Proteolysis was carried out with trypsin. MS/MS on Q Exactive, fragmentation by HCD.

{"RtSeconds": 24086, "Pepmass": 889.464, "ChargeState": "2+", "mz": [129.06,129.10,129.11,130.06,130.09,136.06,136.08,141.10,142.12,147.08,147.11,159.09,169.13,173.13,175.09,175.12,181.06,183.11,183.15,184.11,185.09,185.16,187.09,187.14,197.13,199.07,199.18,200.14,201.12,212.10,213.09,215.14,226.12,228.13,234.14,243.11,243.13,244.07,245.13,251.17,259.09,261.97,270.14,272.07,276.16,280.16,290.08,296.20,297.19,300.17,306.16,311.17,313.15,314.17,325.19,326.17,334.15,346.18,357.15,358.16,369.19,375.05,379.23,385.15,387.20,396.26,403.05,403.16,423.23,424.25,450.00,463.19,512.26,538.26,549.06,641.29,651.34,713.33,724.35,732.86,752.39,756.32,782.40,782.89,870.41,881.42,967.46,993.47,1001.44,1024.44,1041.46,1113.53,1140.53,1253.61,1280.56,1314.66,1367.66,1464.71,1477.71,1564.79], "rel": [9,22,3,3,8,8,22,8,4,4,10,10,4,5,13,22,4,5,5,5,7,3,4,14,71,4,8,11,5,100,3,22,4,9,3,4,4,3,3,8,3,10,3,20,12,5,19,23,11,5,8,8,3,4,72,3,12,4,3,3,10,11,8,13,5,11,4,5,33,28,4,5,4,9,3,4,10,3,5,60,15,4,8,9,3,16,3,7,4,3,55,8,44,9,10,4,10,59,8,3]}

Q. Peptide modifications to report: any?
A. Yes, as follows: carbamidomethylation on C8.

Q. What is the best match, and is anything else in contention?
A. ITVPNIVC(cam)ETIDFTR (confident, 99%)

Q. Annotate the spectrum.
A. [(173.13, "int. TV-CO"), (175.12, "y1"), (183.11, "int. TV-H2O"), (184.11, "int. PN-CO"), (187.14, "a2"), (197.13, "b2-H2O"), (200.14, "int. NI-CO"), (201.12, "int. TV"), (212.10, "int. PN"), (215.14, "b2"), (228.13, "int. NI"), (272.07, "int. C(cam)E-H2O"), (276.16, "y2"), (290.08, "int. C(cam)E"), (296.20, "b3-H2O"), (311.17, "int. VPN"), (325.19, "int. PNI"), (423.23, "y3"), (424.25, "int. VPNI"), (538.26, "y4"), (651.34, "y5"), (713.33, "int. PNIVC(cam)E"), (724.35, "y12-NH3++"), (732.86, "y12++"), (752.39, "y6"), (782.40, "y13++"), (782.89, "y13++ isotope"), (881.42, "y7"), (1024.44, "y8-NH3"), (1041.46, "y8"), (1140.53, "y9"), (1253.61, "y10"), (1367.66, "y11"), (1464.71, "y12")]